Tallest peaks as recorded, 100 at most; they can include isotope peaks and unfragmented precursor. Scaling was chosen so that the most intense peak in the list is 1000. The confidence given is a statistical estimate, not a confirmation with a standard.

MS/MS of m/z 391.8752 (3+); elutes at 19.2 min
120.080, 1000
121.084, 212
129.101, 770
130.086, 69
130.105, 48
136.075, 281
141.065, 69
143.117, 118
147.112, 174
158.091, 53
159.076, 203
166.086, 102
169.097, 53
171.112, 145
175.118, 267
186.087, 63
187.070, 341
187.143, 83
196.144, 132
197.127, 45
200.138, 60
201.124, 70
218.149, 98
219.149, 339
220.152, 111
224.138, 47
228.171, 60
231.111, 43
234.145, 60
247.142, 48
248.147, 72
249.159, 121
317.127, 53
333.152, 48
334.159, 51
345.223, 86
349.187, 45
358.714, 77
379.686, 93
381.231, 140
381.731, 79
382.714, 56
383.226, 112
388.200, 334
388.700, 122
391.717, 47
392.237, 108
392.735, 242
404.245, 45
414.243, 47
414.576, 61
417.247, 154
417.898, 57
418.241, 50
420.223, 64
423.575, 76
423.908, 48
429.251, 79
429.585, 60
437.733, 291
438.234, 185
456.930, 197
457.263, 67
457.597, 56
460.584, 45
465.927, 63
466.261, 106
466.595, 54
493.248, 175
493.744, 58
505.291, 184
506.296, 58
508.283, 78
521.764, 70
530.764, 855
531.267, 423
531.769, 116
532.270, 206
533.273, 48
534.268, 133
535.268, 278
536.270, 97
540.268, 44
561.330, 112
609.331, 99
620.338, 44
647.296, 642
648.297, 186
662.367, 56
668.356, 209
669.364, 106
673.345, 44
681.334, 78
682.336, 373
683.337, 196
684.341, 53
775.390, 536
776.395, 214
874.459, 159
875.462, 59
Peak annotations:
ion	m/z
y(1) +R	175.118
y(3) +LE	417.247
y(5) +DD	647.296
y(6) +K	775.390
y(6)^2	388.200
y(7) +V	874.459
y(7)^2	437.733
y(9)^2 +GE	530.764
b(2) +LG	171.112
y(1)-NH3	158.091
y(6)-NH3^2	379.686
y(8)-H2O^2	493.248
y(9)-H2O^2	521.764
a(2)	143.117
y(6)^2 M+1	388.700
y(7)^2 M+1	438.234
y(9)^2 M+1	531.267
y(9)^2 M+2	531.769
y(5) M+1	648.297
y(6) M+1	776.395
y(7) M+1	875.462
Assignment: LGEVKDDLER
Chance of being right: 0.99
Molecular formula: C49H84N14O19 | Calculated mass: 1172.6037 Da | Precursor error: +0.0 ppm | Matched intensity: 35% | Bonds covered: 7 of 9 | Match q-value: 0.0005 | Organism: Caenorhabditis elegans | Neutral mass: 1172.604 Da

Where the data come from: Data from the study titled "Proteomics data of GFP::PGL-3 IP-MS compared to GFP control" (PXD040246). The sample is from Caenorhabditis elegans. Conditions of this sample: material: embryos; treatment: heat stress (26 °C); extract: GFP-Trap immunoprecipitation. Proteolysis was carried out with trypsin. Data were collected with HCD fragmentation on Orbitrap Exploris 480.